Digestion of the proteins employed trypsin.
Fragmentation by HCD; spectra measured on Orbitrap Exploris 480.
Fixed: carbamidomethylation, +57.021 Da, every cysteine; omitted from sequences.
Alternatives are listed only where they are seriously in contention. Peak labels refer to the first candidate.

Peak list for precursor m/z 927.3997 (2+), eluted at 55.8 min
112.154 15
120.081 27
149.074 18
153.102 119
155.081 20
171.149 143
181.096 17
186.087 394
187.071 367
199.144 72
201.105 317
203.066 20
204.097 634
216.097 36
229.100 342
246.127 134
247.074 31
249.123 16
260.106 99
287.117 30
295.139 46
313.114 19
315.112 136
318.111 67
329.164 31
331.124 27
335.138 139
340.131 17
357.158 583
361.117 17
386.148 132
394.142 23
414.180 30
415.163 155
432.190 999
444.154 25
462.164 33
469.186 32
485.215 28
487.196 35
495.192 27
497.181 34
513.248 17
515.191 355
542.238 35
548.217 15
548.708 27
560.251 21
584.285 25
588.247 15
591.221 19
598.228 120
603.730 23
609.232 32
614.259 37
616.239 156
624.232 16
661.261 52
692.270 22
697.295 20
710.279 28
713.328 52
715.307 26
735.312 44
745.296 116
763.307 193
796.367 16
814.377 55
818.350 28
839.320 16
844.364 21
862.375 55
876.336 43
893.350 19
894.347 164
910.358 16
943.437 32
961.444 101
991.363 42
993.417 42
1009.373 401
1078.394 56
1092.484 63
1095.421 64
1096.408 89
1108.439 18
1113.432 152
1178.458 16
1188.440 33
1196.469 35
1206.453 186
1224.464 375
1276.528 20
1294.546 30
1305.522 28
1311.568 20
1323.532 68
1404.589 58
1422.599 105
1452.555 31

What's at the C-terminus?
G, that is, glycine.

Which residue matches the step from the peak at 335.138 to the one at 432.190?
Subtraction gives 97.052, which matches the residue mass of proline (P) (97.053).

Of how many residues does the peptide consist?
Number of residues: 17.

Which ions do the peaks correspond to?
432.190	y4
204.097	y2
357.158	QPM internal
186.087	y2-H2O
187.071	y2-NH3
515.191	PGCAE internal
616.239	PGCAET internal
415.163	y4-NH3
171.149	a2
335.138	y3
315.112	PGC internal
386.148	PGCA internal
1422.599	b13
961.444	b9
199.144	b2
1323.532	y12-H2O
318.111	y3-NH3
1092.484	b10
1404.589	b13-H2O
814.377	b8
713.328	b7
462.164	CAET internal
943.437	b9-H2O
414.180	y4-H2O
1294.546	b12
485.215	QPMQ internal
120.081	imm F
331.124	DSQ internal
495.192	TFMD internal
584.285	b6
394.142	FMD internal
560.251	y5
1276.528	b12-H2O
313.114	DSQ-H2O internal
893.350	y8
361.117	CAE internal
513.248	b5
796.367	b8-H2O

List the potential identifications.
#1 VVPGCAETFMDSQPMQG (99%)

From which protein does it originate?
Cruciferin CRU1 (CRU1, P33525, Brassica napus), residues 109 to 125; it is shared, with other genes numbering 6.

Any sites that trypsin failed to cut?
Zero.

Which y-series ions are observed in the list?
y2, y3, y4, y5 and y8.

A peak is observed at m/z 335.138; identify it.
The signal at m/z 335.138 corresponds to y3, namely the last 3 residues (MQG), charge 1+.